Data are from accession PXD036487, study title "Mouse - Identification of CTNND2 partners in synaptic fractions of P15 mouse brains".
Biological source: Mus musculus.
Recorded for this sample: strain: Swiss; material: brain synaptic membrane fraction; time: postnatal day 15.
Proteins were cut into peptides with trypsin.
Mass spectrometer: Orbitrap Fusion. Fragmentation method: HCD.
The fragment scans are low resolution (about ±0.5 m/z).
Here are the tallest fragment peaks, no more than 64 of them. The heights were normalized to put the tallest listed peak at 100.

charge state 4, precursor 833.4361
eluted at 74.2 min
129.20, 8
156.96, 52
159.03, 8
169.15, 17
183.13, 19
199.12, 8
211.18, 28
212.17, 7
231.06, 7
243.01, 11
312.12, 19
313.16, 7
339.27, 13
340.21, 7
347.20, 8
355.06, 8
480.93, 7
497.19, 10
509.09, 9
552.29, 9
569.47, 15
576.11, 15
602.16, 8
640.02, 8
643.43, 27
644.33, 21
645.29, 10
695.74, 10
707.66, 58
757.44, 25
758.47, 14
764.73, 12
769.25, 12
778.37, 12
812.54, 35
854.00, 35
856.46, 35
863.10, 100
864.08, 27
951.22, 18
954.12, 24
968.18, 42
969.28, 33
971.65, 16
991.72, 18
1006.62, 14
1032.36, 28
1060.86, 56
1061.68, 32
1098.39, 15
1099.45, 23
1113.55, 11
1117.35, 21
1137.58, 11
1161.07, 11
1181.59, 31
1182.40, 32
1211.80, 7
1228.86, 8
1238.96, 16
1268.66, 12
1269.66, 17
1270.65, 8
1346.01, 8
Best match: STIRDRSSGTASSVAFTPLQGLEIVNPQAAEK (highly likely, 90%)
Calculated mass: 3329.7215 Da; Matched intensity: 44%; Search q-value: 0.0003
Fragment annotation:
129.20: y1-H2O
347.20: y3
480.93: b9^2
643.43: y6
707.66: b21^3
757.44: y7
758.47: y7 M+1
812.54: b16^2
854.00: b17-H2O^2 or y16^2
856.46: y8
863.10: b17^2
968.18: b19^2
1032.36: b20^2
1060.86: b21^2
1117.35: b22^2
1181.59: b23^2
1211.80: y11
1268.66: y12